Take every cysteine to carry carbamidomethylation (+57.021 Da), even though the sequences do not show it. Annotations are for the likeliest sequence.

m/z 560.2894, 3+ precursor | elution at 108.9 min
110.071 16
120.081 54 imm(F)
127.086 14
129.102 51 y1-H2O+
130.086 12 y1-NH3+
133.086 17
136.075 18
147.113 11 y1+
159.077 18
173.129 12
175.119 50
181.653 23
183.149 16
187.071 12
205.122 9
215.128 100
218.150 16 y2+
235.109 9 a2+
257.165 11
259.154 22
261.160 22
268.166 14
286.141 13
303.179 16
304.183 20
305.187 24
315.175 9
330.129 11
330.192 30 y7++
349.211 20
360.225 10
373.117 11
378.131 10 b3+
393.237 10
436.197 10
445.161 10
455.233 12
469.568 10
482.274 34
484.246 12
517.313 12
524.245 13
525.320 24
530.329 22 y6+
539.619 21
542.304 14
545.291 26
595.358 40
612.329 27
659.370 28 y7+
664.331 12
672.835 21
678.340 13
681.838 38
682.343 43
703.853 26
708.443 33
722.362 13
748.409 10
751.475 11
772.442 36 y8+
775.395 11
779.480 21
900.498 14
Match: FDDVDITTLEGAALAK - good
Modifications: none
Elemental formula: C74H119N17O27
Monoisotopic mass: 1677.8461 Da
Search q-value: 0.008
Protein match: Uncharacterized ABC transporter ATP-binding protein Rv2564 (Rv2564, P9WQI5)
Position in protein: 66-81
Species: Mycobacterium tuberculosis
Precursor neutral mass: 1677.846 Da
Another precursor seems to contribute: LRPDILAQGQQVAAAK, charge 3, m/z 560.33; its peaks: y4+ 360.225, b4+ 482.274, b5+ 595.358, b6+ 708.443, b7+ 779.480

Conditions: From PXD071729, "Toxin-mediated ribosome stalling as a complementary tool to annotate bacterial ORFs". Origin (species): Mycobacterium tuberculosis H37Rv. The proteins underwent trypsin digestion. The instrument in this experiment was Orbitrap Eclipse.